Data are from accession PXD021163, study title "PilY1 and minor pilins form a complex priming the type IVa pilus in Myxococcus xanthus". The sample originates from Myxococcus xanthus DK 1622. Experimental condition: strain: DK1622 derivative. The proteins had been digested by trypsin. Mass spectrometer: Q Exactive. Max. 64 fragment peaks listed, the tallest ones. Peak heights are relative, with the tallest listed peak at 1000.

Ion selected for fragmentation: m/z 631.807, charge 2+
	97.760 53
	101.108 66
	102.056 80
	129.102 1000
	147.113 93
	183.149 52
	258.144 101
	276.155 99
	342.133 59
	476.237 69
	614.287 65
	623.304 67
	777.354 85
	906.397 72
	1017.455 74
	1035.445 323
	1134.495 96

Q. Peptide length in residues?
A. A total of 11 residues.

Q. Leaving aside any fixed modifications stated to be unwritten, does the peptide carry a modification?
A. No reportable modification.

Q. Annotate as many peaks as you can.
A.
147.11,y1 +K
276.16,y2 +E
476.24,y4 +AE
777.35,y7 +TEA
906.40,y8 +E
1035.45,y9 +E
1134.50,y10 +V
129.10,y1-H2O
258.14,y2-H2O
1017.46,y9-H2O
101.11,a1
623.30,p-NH3++
102.06,imm. E

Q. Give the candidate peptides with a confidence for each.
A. KVEETEAAEEK
Match probability: 0.99
Not ruled out: none found